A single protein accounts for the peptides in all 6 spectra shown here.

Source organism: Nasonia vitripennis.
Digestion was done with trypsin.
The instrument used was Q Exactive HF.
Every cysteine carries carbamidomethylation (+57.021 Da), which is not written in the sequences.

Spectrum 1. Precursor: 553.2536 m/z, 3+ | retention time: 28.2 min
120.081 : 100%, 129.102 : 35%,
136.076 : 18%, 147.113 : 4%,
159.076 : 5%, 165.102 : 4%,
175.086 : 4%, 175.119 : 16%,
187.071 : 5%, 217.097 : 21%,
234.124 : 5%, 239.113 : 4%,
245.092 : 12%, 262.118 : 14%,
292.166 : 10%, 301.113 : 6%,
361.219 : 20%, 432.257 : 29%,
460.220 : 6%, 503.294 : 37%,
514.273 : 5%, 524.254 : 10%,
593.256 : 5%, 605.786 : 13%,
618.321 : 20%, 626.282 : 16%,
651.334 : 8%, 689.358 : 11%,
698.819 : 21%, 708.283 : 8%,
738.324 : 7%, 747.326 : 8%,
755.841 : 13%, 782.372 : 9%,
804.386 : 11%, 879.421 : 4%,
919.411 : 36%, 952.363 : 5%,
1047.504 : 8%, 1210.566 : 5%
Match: FNGEYKDDADAASVR
Confidence in the match: near certain
Assignments: 120.081: immonium F, 136.076: immonium Y, 159.076: int(AS), 175.119: y1, 187.071: int(GE), 234.124: a2, 245.092: b2-NH3, 262.118: b2, 292.166: int(YK), 301.113: int(NGE), 361.219: y3, 432.257: y4, 503.294: y5, 524.254: y10++, 605.786: y11++, 618.321: y6, 689.358: y7, 698.819: y13++, 747.326: y14-NH3++, 755.841: y14++, 804.386: y8, 919.411: y9, 952.363: b8-NH3, 1047.504: y10, 1210.566: y11

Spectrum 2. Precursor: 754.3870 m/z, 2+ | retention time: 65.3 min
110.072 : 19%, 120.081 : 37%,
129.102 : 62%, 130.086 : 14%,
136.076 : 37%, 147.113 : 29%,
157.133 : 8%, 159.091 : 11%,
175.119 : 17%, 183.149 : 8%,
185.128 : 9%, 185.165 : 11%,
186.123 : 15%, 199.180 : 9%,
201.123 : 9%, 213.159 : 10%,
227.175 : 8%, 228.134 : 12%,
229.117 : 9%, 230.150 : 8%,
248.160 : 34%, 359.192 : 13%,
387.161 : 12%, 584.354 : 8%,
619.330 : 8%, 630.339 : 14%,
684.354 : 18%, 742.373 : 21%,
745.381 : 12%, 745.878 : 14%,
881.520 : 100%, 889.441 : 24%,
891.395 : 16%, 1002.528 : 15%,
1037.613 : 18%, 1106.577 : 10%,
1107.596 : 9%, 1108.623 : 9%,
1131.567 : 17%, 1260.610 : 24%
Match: RDDELLFLEETK
Confidence in the match: near certain
Assignments: 120.081: immonium F, 129.102: y1-H2O, 130.086: y1-NH3, 147.113: y1, 230.150: y2-H2O, 248.160: y2, 359.192: y3-H2O, 387.161: b3, 619.330: y5, 742.373: b6, 745.381: p-H2O++, 745.878: p-NH3++, 889.441: b7, 1002.528: b8, 1131.567: b9, 1260.610: b10

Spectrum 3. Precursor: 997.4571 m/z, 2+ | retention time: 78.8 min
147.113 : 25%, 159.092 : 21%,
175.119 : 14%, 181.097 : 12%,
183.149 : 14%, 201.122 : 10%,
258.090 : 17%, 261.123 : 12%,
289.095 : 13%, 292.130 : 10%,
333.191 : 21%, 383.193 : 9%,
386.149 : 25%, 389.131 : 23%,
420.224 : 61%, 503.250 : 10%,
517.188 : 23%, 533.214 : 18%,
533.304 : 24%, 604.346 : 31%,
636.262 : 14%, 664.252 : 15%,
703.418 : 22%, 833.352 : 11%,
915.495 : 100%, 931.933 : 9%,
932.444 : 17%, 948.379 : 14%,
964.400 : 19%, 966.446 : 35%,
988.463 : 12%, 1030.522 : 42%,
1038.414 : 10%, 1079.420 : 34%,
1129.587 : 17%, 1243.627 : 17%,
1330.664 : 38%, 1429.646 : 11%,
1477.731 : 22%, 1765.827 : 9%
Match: MPCQFSNVDPDVAISWK
Confidence in the match: near certain
Assignments: 147.113: y1, 159.092: immonium W, 201.122: int(IS), 258.090: int(PC), 289.095: int(CQ), 333.191: y2, 383.193: int(PDVA), 386.149: int(PCQ), 389.131: b3, 420.224: y3, 517.188: b4, 533.214: int(PCQF), 533.304: y4, 604.346: y5, 636.262: a5, 664.252: b5, 703.418: y6, 915.495: y8, 931.933: y16++, 964.400: b8, 988.463: p-H2O++, 1030.522: y9, 1079.420: b9, 1129.587: y10, 1243.627: y11, 1330.664: y12, 1477.731: y13, 1765.827: y15

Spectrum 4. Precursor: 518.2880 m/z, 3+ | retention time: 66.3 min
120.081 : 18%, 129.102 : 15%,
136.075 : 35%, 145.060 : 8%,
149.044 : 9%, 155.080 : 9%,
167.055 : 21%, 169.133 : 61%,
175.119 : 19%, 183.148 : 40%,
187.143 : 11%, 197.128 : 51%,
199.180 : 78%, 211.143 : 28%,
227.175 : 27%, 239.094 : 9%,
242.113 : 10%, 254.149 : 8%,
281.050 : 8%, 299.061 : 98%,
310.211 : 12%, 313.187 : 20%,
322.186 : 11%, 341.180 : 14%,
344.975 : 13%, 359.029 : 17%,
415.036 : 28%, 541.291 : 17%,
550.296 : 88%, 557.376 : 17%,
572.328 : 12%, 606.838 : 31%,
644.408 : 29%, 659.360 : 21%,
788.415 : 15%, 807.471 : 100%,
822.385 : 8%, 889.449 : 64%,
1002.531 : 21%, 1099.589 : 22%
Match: SGPVLPLTESHLFR
Confidence in the match: near certain
Assignments: 120.081: immonium F, 145.060: b2, 175.119: y1, 242.113: b3, 254.149: int(GPV), 310.211: int(PVL), 313.187: a4, 322.186: y2, 341.180: b4, 541.291: y9-H2O++, 550.296: y9++, 572.328: y4, 606.838: y10++, 659.360: y5, 889.449: y7, 1002.531: y8, 1099.589: y9

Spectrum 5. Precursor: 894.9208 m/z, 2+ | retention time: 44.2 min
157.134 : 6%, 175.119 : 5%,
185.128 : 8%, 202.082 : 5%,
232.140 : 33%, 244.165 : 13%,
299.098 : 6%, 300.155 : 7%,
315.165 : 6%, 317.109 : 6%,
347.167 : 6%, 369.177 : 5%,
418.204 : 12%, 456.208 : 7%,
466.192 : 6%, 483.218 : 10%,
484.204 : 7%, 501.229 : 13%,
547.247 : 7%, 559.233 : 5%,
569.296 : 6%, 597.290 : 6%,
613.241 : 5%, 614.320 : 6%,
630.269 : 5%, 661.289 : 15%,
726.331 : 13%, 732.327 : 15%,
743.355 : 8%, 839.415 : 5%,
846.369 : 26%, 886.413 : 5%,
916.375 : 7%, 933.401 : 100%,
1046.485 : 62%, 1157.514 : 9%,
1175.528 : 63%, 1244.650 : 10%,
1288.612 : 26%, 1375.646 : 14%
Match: LADNSLEISNANEADGR
Confidence in the match: near certain
Assignments: 157.134: a2, 175.119: y1, 185.128: b2, 202.082: int(NS), 232.140: y2, 299.098: int(DNS-H2O), 300.155: b3, 315.165: int(NSL), 317.109: int(DNS), 347.167: y3, 418.204: y4, 483.218: b5-H2O, 484.204: b5-NH3, 501.229: b5, 547.247: y5, 597.290: b6-NH3, 661.289: y6, 726.331: b7-NH3, 732.327: y7, 743.355: b7, 839.415: b8-NH3, 846.369: y8, 886.413: p-NH3++, 916.375: y9-NH3, 933.401: y9, 1046.485: y10, 1157.514: y11-H2O, 1175.528: y11, 1288.612: y12, 1375.646: y13

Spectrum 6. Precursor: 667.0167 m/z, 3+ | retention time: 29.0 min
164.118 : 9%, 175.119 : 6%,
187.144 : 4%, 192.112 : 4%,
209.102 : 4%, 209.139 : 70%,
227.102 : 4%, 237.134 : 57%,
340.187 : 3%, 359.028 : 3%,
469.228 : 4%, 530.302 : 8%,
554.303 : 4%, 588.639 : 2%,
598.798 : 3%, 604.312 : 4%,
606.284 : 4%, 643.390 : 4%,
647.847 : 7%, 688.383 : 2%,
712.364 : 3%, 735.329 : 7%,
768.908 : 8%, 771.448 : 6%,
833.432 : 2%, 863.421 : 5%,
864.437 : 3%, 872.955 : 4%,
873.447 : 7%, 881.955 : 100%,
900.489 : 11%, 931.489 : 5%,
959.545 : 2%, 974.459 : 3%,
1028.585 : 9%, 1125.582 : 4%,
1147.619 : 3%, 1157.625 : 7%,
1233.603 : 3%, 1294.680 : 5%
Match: HVPEIEHEKEQLGAQVR
Confidence in the match: near certain
Assignments: 175.119: y1, 209.139: a2, 227.102: int(PE), 237.134: b2, 340.187: int(PEI), 469.228: int(PEIE), 530.302: y5, 606.284: b10-NH3++, 643.390: y6, 647.847: y11++, 712.364: y12++, 735.329: int(PEIEHE), 768.908: y13++, 771.448: y7, 833.432: y14++, 863.421: b15++, 872.955: y15-H2O++, 873.447: y15-NH3++, 881.955: y15++, 900.489: y8, 931.489: y16++, 1028.585: y9, 1157.625: y10, 1294.680: y11

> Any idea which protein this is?
Ig-like domain-containing protein (A0A7M7GIZ4).

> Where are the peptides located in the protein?
SGPVLPLTESHLFR (46-59), MPCQFSNVDPDVAISWK (68-84), RDDELLFLEETK (85-96), LADNSLEISNANEADGR (108-124), HVPEIEHEKEQLGAQVR (250-266), FNGEYKDDADAASVR (463-477).

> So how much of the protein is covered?
18% coverage, from 92 of 507 residues.